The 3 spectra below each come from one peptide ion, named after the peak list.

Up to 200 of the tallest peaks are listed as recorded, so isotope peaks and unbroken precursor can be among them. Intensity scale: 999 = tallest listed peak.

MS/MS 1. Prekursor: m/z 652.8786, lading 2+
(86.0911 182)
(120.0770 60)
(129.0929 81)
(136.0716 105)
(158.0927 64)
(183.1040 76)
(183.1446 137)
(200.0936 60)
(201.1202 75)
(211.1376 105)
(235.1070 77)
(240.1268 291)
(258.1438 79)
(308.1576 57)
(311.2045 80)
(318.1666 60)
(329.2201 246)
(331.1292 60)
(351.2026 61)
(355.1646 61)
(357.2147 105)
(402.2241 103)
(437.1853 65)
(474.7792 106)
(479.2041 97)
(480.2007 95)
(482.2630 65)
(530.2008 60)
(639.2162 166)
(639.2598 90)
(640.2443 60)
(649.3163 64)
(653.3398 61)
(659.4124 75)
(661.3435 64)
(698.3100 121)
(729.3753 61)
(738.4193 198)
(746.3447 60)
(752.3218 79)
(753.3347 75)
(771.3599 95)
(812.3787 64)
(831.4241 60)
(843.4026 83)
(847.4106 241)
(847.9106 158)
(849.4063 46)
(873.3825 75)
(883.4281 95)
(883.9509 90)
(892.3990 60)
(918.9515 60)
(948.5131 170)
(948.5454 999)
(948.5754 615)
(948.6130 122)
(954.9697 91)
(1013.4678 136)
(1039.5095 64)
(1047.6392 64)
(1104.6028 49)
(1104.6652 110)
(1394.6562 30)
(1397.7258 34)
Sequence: VTGVPLSYLLSR
How sure: probable
Fragment matches:
mz,ion
158.0927,y1-NH3
201.1202,b2
258.1438,b3
329.2201,a4
357.2147,b4
474.7792,y8^2
738.4193,y6
948.5454,y8
1047.6392,y9

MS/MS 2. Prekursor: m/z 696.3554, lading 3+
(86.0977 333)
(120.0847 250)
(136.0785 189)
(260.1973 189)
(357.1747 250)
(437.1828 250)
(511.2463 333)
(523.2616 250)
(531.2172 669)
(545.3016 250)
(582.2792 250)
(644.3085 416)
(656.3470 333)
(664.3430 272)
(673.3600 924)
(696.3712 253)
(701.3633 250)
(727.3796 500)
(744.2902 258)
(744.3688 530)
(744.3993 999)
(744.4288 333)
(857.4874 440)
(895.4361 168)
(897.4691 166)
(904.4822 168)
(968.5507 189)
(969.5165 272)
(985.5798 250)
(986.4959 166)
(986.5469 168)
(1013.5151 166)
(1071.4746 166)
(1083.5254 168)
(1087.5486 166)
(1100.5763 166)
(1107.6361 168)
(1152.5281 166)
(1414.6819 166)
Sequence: LC[Carbamidomethyl]QELTEIDQLAQQLER
How sure: probable
Fragment matches:
mz,ion
86.0977,imm L/I
357.1747,internal IDQ
531.2172,b4
545.3016,y4
644.3085,b5
656.3470,y5-NH3
673.3600,y5
727.3796,y6-NH3
744.3993,y6
857.4874,y7
1083.5254,y9-NH3
1100.5763,y9
1414.6819,b12

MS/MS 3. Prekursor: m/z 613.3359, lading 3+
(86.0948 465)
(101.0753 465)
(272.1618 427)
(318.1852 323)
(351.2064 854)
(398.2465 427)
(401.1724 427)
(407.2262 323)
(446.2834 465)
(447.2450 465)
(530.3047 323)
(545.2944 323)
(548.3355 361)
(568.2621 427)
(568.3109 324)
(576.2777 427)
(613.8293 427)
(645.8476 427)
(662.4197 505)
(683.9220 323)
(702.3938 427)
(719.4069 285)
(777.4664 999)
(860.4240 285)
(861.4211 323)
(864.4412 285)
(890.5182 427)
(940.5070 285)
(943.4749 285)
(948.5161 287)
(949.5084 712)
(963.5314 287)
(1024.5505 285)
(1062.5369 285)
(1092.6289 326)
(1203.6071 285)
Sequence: TGLYLPTSDIDLVVFGK
How sure: probable
Fragment matches:
mz,ion
86.0948,imm L/I
272.1618,b3
351.2064,y3
530.3047,b5-H2O
645.8476,y12^2
662.4197,y6
702.3938,y13^2
890.5182,y8

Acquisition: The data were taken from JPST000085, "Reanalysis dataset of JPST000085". Sample origin: Homo sapiens. Digestion: trypsin. Data acquired on TripleTOF 5600.